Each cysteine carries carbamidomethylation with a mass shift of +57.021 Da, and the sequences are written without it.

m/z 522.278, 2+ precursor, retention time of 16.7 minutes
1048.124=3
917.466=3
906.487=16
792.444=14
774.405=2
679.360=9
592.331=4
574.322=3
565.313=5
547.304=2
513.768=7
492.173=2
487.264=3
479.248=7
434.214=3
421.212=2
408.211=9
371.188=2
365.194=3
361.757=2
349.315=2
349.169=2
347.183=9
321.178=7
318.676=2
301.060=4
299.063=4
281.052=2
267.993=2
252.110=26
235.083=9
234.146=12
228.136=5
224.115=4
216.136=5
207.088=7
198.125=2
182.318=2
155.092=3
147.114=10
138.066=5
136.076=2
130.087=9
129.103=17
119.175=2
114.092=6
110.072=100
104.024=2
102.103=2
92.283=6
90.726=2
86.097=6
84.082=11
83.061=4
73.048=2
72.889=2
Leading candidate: HNLSLASSSK
Chance of being right: 0.99
Molecular formula: C43H74N14O16; Intensity explained: 78%; Bonds covered: 9 of 9; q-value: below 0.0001; From protein: Pre-rRNA-processing protein (FUG_LOCUS527, A0A2H3G8J1); Location: 62-71; Taxon: Gibberella zeae; Measured neutral mass: 1042.541 Da
Annotation:
- y(1), 147.114
- y(2), 234.146
- y(3), 321.178
- y(4), 408.211
- y(5), 479.248
- y(6), 592.331
- y(7), 679.360
- y(8), 792.444
- y(9), 906.487
- b(2), 252.110
- b(3), 365.194
- b(5), 565.313
- b(6)^2, 318.676
- y(1)-H2O, 129.103
- y(1)-NH3, 130.087
- y(2)-H2O, 216.136
- y(6)-H2O, 574.322
- b(2)-NH3, 235.083
- b(3)-H2O, 347.183
- b(4)-H2O, 434.214
- b(5)-H2O, 547.304
- a(2), 224.115
- prec-NH3^2, 513.768
- NL internal, 228.136
- imm. K-NH3, 84.082
- imm. L/I, 86.097
- imm. H, 110.072

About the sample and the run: Sample species: Fusarium graminearum. Conditions of this sample: extract: stress granule-enriched fraction. The sample was digested using trypsin. What were the spectra measured on? Q Exactive.